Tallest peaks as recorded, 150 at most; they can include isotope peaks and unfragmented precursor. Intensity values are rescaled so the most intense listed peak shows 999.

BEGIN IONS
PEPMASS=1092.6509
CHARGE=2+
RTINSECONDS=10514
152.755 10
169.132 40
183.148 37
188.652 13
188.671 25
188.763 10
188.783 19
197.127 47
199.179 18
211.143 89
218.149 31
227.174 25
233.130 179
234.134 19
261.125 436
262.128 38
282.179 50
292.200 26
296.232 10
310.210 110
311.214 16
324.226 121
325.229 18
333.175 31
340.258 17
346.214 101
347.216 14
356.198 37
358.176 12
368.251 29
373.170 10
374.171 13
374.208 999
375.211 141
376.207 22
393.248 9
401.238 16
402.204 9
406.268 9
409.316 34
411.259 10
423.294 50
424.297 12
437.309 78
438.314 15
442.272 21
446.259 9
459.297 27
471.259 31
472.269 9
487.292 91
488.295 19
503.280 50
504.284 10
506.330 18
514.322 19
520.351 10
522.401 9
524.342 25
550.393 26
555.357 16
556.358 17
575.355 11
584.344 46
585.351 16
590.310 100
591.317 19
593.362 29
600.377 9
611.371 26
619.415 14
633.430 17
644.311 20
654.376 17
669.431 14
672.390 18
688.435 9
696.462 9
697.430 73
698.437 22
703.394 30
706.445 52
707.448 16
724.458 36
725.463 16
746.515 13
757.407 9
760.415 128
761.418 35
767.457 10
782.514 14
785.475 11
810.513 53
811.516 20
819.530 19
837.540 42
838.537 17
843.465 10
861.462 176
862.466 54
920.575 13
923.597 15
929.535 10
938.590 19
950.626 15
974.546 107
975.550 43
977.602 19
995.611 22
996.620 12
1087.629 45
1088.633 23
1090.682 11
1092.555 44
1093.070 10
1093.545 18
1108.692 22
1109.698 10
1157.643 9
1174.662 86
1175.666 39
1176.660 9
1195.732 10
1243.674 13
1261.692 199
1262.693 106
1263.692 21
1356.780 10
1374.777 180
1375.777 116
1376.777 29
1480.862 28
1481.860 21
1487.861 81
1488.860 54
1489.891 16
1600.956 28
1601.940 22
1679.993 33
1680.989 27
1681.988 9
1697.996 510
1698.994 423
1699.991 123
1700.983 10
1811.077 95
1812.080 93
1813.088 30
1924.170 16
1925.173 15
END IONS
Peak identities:
183.15	int(LP-CO)
197.13	b2-CH4SO
199.18	int(LI-CO)
211.14	int(LP)
218.15	y2
227.17	int(LI)
233.13	a2
234.13	a2 13C
261.13	b2
262.13	b2 13C
310.21	b3-CH4SO
311.21	b3-CH4SO 13C
324.23	int(ILP)
325.23	int(ILP) 13C
333.18	y3
340.26	int(LIL)
346.21	a3
347.22	a3 13C
356.20	b3-H2O
373.17	int(SGLD)
374.21	b3
375.21	b3 13C
401.24	int(IISS)
423.29	b4-CH4SO
424.30	b4-CH4SO 13C
437.31	int(LILP)
438.31	int(LILP) 13C
446.26	y4
459.30	a4
487.29	b4
488.30	b4 13C
503.28	y5
504.28	y5 13C
524.34	int(PLIIS)
584.34	b5
585.35	b5 13C
590.31	y6
591.32	y6 13C
611.37	int(PLIISS)
633.43	b6-CH4SO
669.43	a6
697.43	b6
698.44	b6 13C
703.39	y7
746.52	b7-CH4SO
760.42	y8
761.42	y8 13C
782.51	a7
810.51	b7
811.52	b7 13C
861.46	y9
862.47	y9 13C
923.60	b8
974.55	y10
975.55	y10 13C
1087.63	y11
1088.63	y11 13C
1157.64	y12-NH3
1174.66	y12
1175.67	y12 13C
1176.66	y12 13C2
1243.67	y13-H2O
1261.69	y13
1262.69	y13 13C
1263.69	y13 13C2
1374.78	y14
1375.78	y14 13C
1376.78	y14 13C2
1487.86	y15
1488.86	y15 13C
1600.96	y16
1679.99	y17-H2O
1680.99	y17-H2O 13C
1681.99	y17-H2O 13C2
1698.00	y17
1698.99	y17 13C
1699.99	y17 13C2
1700.98	y17 13C3
1811.08	y18
1812.08	y18 13C
1813.09	y18 13C2
1924.17	y19
1925.17	y19 13C
Best candidate: M[+15.9949]LILPLIISSLITGLSGLDAK
Reliability: firm
Mods: oxidation on M1 | Molecular formula: C100H178N22O29S | Monoisotopic mass: 2183.2851 Da | Share of listed intensity explained: 84% | Cleavages seen: 18 of 20 | Organism: Mus musculus

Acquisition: Species of origin: Mus musculus. Recorded for this sample: genotype: wild type. The protein sample was treated with trypsin for digestion. The measurements used Q Exactive Plus as the mass spectrometer and HCD for fragmentation.